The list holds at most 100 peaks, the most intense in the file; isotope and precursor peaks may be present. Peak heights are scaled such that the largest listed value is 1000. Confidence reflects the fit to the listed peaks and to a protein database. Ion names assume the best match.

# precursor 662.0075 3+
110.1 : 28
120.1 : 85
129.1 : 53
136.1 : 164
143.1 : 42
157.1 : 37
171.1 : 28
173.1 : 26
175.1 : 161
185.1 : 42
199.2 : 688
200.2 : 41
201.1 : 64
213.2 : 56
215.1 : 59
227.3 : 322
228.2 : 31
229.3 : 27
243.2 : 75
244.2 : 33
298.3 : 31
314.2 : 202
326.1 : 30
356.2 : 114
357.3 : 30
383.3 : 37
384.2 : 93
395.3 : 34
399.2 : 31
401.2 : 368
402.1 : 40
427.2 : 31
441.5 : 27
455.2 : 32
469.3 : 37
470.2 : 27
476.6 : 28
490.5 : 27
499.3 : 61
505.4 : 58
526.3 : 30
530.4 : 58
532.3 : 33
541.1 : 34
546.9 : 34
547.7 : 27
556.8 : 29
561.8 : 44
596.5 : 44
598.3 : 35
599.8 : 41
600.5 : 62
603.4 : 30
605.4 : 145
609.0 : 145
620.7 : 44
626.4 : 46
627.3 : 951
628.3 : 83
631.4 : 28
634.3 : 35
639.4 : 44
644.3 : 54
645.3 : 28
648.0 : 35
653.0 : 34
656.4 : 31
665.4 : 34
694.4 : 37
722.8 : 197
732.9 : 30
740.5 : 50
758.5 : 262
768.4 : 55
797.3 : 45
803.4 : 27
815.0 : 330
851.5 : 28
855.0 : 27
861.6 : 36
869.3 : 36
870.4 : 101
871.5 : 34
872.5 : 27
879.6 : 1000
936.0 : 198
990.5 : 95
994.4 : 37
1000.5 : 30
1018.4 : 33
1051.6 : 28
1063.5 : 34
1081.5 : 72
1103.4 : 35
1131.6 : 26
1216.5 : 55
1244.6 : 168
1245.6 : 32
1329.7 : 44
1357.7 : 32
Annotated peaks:
ion	m/z
y(1)+	175.1
y(3)+	401.2
y(4)+	530.4
y(5)+	627.3
y(5)++	314.2
y(6)+	740.5
y(8)+	990.5
y(11)++	694.4
y(12)++	722.8
y(13)++	758.5
y(14)++	815.0
y(15)++	879.6
y(16)++	936.0
b(2)+	227.3
b(3)+	356.2
b(4)+	469.3
b(9)+	994.4
b(10)+	1081.5
b(11)+	1244.6
b(12)+	1357.7
y(1)-H2O+	157.1
y(3)-NH3+	384.2
y(15)-H2O++	870.4
b(10)-H2O+	1063.5
a(2)+	199.2
immonium F	120.1
immonium Y	136.1
b(3)+ M+1	357.3
y(3)+ M+1	402.1
y(5)+ M+1	628.3
b(11)+ M+1	1245.6
Leading candidate: IIELAGFLDSYIPEPER and a sodium ion in place of a proton (+21.982 Da), position not fixed by the fragments
ID confidence: strong, 90%
Other possibilities: none

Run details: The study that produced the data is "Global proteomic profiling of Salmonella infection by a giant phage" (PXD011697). Organism(s): Salmonella phage SPN3US. Sample details: material: cells; medium: M9CA medium with glucose. The proteins were cleaved with trypsin. Instrument = Orbitrap Fusion Lumos. Fragment tolerance: 0.5 m/z.